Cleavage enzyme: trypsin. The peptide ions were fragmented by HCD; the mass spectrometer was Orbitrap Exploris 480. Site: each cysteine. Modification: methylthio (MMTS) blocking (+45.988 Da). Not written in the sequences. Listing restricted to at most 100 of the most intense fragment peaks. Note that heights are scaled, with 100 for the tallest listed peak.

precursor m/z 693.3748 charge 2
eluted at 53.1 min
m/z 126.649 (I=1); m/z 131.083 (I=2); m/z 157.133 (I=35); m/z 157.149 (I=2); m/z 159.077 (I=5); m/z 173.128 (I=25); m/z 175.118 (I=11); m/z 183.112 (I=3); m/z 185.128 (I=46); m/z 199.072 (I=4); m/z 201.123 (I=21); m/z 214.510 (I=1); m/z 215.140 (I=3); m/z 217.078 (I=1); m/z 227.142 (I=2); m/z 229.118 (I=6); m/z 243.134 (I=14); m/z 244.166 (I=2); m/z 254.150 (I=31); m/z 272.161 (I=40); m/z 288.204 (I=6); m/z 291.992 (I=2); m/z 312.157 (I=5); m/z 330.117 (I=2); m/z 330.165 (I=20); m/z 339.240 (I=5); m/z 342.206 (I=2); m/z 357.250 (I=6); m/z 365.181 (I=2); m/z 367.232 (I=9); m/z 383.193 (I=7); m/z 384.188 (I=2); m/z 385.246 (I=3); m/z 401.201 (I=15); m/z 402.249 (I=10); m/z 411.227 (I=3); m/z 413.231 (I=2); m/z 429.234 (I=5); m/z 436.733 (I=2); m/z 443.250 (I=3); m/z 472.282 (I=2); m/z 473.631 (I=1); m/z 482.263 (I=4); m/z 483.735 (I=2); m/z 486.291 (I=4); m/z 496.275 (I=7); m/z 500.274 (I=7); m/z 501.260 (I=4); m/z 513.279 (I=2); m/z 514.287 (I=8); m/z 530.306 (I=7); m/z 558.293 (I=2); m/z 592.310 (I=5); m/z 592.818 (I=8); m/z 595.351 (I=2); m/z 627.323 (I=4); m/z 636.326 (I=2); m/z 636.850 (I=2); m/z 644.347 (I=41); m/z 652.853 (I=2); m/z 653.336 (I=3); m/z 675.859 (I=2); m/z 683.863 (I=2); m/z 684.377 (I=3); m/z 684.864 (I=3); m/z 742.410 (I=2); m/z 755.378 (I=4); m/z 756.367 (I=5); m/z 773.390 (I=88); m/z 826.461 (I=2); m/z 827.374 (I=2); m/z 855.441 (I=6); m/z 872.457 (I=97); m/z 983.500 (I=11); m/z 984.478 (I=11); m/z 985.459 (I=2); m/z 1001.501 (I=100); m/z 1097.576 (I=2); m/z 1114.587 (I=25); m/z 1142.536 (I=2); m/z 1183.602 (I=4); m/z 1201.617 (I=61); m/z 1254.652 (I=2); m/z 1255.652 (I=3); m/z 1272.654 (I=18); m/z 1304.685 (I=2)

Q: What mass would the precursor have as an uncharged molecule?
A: Neutral mass = 2 × (m/z − 1.00728) = 1384.735 Da.

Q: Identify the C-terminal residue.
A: R = arginine.

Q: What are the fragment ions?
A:
- internal AS-CO, 131.08
- a2, 157.13
- internal AS, 159.08
- internal SL-CO, 173.13
- y1, 175.12
- internal SL-H2O, 183.11
- b2, 185.13
- internal SL, 201.12
- internal LE-CO, 215.14
- internal EV, 229.12
- internal LE, 243.13
- a3, 244.17
- b3-H2O, 254.15
- b3, 272.16
- y2, 288.20
- internal SLE-H2O, 312.16
- internal SLE, 330.17
- a4, 357.25
- b4-H2O, 367.23
- b4, 385.25
- internal ASLE, 401.20
- y3, 402.25
- internal SLEV, 429.23
- y7++, 436.73
- a5, 486.29
- b5-H2O, 496.28
- y4-NH3, 513.28
- b5, 514.29
- y4, 530.31
- y10-H2O++, 592.31
- b6-H2O, 595.35
- y5-NH3, 627.32
- y5, 644.35
- precursor-NH3++, 684.86
- y6-H2O, 755.38
- y6-NH3, 756.37
- y6, 773.39
- y7, 872.46
- y8-H2O, 983.50
- y8-NH3, 984.48
- y8, 1001.50
- y9, 1114.59
- y10-H2O, 1183.60
- y10, 1201.62
- y11-H2O, 1254.65
- y11-H2O 13C, 1255.65
- y11, 1272.65

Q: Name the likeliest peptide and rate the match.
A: IASLEVENQNLR
Estimated probability: 99%

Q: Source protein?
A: Elongation factor 1-delta (Eef1d, Q68FR9), residues 84 to 95; number of other genes with the same peptide: 1.

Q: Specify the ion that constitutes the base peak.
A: The ion observed at m/z 1001.501 is y8. It represents the last 8 residues (EVENQNLR), charge 1+.

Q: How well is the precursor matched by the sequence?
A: Calc. m/z 693.3728, error +2.9 ppm.